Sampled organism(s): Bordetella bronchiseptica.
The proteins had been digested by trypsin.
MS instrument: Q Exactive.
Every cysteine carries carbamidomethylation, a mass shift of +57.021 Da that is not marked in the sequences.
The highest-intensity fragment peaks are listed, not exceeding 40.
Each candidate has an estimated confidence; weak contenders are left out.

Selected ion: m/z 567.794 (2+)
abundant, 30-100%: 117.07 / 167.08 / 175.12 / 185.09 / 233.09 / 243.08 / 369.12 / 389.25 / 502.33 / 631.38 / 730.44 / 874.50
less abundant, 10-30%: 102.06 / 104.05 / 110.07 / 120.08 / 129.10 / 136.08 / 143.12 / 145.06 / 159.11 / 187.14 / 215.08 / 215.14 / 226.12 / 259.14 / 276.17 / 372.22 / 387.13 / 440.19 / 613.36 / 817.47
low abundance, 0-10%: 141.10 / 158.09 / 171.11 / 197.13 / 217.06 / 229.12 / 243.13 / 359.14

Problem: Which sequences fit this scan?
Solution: EMGSVELLTR
ID confidence: 99%

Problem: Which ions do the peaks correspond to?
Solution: 631.38 [y5], 874.50 [y8], 233.09 [a2], 502.33 [y4], 175.12 [y1], 730.44 [y6], 243.08 [b2-H2O], 117.07 [internal GS-CO], 389.25 [y3], 276.17 [y2], 102.06 [a1], 187.14 [internal LT-CO], 259.14 [y2-NH3], 104.05 [imm M], 145.06 [internal GS], 613.36 [y5-H2O], 215.14 [internal LT], 817.47 [y7], 387.13 [b4-H2O], 372.22 [y3-NH3], 243.13 [internal EL], 229.12 [internal VE], 158.09 [y1-NH3], 197.13 [internal LT-H2O]

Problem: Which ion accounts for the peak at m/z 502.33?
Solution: m/z 502.33 is labelled y4, which refers to the last 4 residues (LLTR), charge 1+.

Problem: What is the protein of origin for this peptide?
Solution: RNA polymerase sigma factor RpoD (rpoD, A0ABR4RCI5), residues 223 to 232.